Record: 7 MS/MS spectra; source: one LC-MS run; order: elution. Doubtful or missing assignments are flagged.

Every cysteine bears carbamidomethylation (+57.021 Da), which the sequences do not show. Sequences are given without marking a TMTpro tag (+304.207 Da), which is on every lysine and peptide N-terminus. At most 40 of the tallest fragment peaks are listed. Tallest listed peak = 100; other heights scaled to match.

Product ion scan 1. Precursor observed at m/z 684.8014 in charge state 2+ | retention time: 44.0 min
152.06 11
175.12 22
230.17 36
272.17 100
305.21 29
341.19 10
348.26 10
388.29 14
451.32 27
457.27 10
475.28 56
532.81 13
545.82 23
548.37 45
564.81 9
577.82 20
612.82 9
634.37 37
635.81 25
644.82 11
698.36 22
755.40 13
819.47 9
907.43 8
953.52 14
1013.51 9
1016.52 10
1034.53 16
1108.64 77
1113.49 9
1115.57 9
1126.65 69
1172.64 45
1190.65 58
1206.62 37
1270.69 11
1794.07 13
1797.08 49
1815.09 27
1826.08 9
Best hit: TS[+79.9663]PIM[+15.9949]S[+79.9663]PR (prob. 85%); else T[+79.9663]SPIM[+15.9949]S[+79.9663]PR (prob. 10%)
Localization is not certain.
Marked peaks (top candidate):
175.12 y1
272.17 y2
305.21 tag ion
341.19 y3-H3PO4
475.28 b2-H3PO4
635.81 p-H3PO4 2+
698.36 y6-H3PO4

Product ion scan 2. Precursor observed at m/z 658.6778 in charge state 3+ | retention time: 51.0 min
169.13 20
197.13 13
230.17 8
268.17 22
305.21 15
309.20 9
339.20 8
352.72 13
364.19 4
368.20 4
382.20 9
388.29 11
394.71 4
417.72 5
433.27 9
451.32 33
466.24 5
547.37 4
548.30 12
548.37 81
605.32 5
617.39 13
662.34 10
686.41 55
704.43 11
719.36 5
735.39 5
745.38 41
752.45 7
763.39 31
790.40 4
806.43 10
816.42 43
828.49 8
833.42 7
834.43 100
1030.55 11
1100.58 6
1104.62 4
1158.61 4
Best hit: QDGGTAPVAASS[+79.9663]PK (prob. 98%)
Marked peaks:
169.13 PV-CO internal
197.13 PV internal
268.17 APV internal
305.21 tag ion
309.20 y3-H3PO4 2+
339.20 APVA internal
352.72 y4-H3PO4 2+
433.27 b1
451.32 y1
548.30 b2
548.37 y2
605.32 b3
617.39 y3-H3PO4
662.34 b4
704.43 y4-H3PO4
735.39 a5
745.38 b5-H2O
763.39 b5
806.43 a6
816.42 b6-H2O
834.43 b6
1030.55 b8

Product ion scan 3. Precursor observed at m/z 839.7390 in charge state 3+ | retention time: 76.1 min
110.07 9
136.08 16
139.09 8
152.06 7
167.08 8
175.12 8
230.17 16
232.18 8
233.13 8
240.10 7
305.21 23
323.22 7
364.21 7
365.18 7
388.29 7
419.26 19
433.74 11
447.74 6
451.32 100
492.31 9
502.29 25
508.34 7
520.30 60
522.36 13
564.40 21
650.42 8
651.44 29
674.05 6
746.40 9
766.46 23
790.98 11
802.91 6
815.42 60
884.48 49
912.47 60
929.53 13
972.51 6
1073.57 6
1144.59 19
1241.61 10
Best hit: NTPES[+79.9663]PPYSSGSYDSIK (prob. 98%)
Marked peaks:
136.08 imm(Y)
305.21 tag ion
419.26 b1
451.32 y1
492.31 a2
502.29 b2-H2O
520.30 b2
564.40 y2
651.44 y3
746.40 b4
766.46 y4
802.91 y12 2+
815.42 b5-H3PO4
912.47 b6-H3PO4
929.53 y5
1073.57 y7

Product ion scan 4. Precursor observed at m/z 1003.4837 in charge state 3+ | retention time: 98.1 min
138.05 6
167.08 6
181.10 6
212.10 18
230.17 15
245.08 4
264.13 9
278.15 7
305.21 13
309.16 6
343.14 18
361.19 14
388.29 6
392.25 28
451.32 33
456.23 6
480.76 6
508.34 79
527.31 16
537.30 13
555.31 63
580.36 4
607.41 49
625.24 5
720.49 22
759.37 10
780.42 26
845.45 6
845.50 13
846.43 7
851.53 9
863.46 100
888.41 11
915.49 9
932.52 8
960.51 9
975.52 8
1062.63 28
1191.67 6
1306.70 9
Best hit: SYPQT[+79.9663]PPPS[+79.9663]PSVDEPNMLVGK (prob. 85%); else SYPQT[+79.9663]PPPSPS[+79.9663]VDEPNMLVGK (prob. 15%)
Localization is not certain.
Marked peaks (top candidate):
212.10 PN internal
245.08 DE internal
305.21 tag ion
343.14 PNM internal
392.25 b1
451.32 y1
456.23 PNML internal
508.34 y2
527.31 a2
537.30 b2-H2O
555.31 b2
607.41 y3
720.49 y4
780.42 b4
851.53 y5
863.46 b5-H3PO4
960.51 b6-H3PO4
975.52 y16-H3PO4 2+
1062.63 y7
1191.67 y8
1306.70 y9

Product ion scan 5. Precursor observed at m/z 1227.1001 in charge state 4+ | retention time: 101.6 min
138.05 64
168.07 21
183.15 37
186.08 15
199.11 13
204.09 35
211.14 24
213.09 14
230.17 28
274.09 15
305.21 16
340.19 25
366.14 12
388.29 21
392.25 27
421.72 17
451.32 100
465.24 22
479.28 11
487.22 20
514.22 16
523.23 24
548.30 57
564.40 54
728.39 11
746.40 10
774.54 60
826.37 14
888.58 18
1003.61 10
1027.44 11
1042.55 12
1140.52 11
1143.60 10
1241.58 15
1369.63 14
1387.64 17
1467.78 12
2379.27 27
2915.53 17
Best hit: SSS[+79.9663]PTNS[+79.9663]LTQPIEM[+15.9949]PTLSSSPTEERPTVGPGQQDNPLLK (prob. 45%); else SSS[+79.9663]PTNSLTQPIEM[+15.9949]PTLSSS[+79.9663]PTEERPTVGPGQQDNPLLK (prob. 20%); else SSS[+79.9663]PT[+79.9663]NSLTQPIEM[+15.9949]PTLSSSPTEERPTVGPGQQDNPLLK (prob. 5%); else something unlisted (prob. 30%)
Localization is not certain.
Marked peaks (top candidate):
183.15 PI-CO internal
199.11 PT internal
211.14 PI internal
305.21 tag ion
340.19 PIE internal
392.25 b1
451.32 y1
479.28 b2
487.22 PIEM[+15.9949] internal
548.30 b3-H3PO4
564.40 y2
746.40 b5-H3PO4
774.54 y4
826.37 b5-H2O
888.58 y5
1003.61 y6
1027.44 b7-H3PO4
1140.52 b8-H3PO4
1241.58 b9-H3PO4
1369.63 b10-H3PO4
1467.78 y25-H2O 2+

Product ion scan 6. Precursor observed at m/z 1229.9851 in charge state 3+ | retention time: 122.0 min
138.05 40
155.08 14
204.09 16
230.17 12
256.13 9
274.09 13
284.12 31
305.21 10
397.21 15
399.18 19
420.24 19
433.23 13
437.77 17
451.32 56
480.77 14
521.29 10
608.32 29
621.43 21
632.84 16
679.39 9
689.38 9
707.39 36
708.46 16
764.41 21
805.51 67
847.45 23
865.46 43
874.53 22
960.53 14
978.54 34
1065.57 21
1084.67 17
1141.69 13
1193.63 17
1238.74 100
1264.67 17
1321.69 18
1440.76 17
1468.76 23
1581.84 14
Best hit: DTSVGTLSQAGFLPGELSLSSPGPLS[+79.9663]PSGIK (prob. 99%)
Marked peaks:
155.08 PG internal
284.12 PGE internal
305.21 tag ion
397.21 LPGE internal
420.24 b1
437.77 y6-H3PO4 2+
451.32 y1
521.29 b2
608.32 b3
621.43 y3
679.39 a4
689.38 b4-H2O
707.39 b4
708.46 y4
764.41 b5
805.51 y5
847.45 b6-H2O
865.46 b6
874.53 y6-H3PO4
960.53 b7-H2O
978.54 b7
1065.57 b8
1084.67 y8-H3PO4
1141.69 y9-H3PO4
1193.63 b9
1238.74 y10-H3PO4
1264.67 b10
1321.69 b11
1440.76 a12
1468.76 b12
1581.84 b13

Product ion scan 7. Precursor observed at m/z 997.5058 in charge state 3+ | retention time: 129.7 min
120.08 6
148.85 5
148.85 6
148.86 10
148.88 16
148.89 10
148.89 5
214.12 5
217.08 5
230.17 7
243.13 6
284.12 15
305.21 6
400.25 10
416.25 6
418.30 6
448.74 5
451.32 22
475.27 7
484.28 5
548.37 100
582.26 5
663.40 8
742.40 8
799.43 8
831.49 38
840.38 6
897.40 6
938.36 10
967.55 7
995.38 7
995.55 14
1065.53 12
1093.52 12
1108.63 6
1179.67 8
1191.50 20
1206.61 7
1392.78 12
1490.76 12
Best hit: LS[+79.9663]S[+79.9663]GEGPVLANVSELELPADPK (prob. 90%)
Marked peaks:
214.12 NV internal
217.08 SE internal
243.13 EL internal
284.12 EGP internal
305.21 tag ion
416.25 y5 2+
418.30 b1
451.32 y1
548.37 y2
663.40 y3
831.49 y5
840.38 b5-H3PO4
897.40 b6-H3PO4
938.36 b5
995.38 b6
1093.52 b8-H3PO4
1191.50 b8
1206.61 b9-H3PO4
1490.76 b12-H3PO4

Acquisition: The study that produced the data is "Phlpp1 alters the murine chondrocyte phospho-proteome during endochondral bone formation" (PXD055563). The sample was sourced from Mus musculus. Sample conditions: material: chondrocytes; extract: phosphopeptide enriched (Fe-NTA); fraction: 04. The proteins were cleaved with trypsin. Note that the instrument was Orbitrap Fusion Lumos.